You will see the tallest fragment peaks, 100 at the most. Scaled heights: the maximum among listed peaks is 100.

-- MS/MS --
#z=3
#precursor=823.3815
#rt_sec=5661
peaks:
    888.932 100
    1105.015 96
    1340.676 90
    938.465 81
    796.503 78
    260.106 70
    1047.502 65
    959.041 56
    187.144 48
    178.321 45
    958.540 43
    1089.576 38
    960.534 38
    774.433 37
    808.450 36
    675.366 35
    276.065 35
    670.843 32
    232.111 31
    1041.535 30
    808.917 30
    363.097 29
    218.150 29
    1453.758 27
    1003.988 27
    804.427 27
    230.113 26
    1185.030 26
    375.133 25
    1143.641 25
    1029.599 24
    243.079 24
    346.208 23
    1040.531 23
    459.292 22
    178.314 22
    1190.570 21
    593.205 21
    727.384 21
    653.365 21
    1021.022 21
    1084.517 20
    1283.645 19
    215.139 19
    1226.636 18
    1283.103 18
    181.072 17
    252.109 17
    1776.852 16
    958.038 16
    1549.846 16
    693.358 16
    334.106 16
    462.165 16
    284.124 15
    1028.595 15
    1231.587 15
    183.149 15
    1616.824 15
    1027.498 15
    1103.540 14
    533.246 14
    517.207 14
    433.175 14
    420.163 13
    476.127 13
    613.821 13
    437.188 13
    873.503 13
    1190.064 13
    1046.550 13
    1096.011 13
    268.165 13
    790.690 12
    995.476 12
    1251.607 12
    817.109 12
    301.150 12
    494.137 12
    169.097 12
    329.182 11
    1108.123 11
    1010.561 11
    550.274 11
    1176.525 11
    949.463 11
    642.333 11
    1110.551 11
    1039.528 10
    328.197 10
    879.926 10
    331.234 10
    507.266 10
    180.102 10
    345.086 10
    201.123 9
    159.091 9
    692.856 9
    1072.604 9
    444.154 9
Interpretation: VC(cam)DSMVC(cam)YIGGHESVVSEIQAK (prob. 99%)
PTMs: carbamidomethylation on C2 and carbamidomethylation on C7; Explained intensity: 55%; Bonds covered: 19 of 21; Precursor neutral mass: 2467.123 Da; Order not fixed by the main ion series: S17-E18, A21-K22
Peak assignments:
218.150: y2
346.208: y3
459.292: y4
675.366: y6
774.433: y7
873.503: y8
960.534: y9
1089.576: y10
1226.636: y11
613.821: y11^2+
1283.645: y12
642.333: y12^2+
1340.676: y13
670.843: y13^2+
1453.758: y14
727.384: y14^2+
1616.824: y15
808.917: y15^2+
1776.852: y16
888.932: y16^2+
938.465: y17^2+
1003.988: y18^2+
1047.502: y19^2+
1105.015: y20^2+
1185.030: y21^2+
260.106: b2
375.133: b3
462.165: b4
593.205: b5
201.123: y2-NH3
328.197: y3-H2O
329.182: y3-NH3
879.926: y16-H2O^2+
995.476: y18-NH3^2+
1096.011: y20-H2O^2+
1176.525: y21-NH3^2+
444.154: b4-H2O
232.111: a2
252.109: internal GGH
276.065: internal C(cam)D
334.106: internal DSM
345.086: internal C(cam)DS-H2O
363.097: internal C(cam)DS
433.175: internal DSMV
437.188: internal C(cam)YI
494.137: internal C(cam)DSM

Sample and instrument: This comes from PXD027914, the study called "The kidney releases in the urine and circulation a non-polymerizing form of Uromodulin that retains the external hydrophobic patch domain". Sample details: organism: Homo sapiens; method: Orbitrap Fusion Lumos, trypsin digest, EThcD. Protease for the digest: trypsin. How were the ions fragmented? By HCD.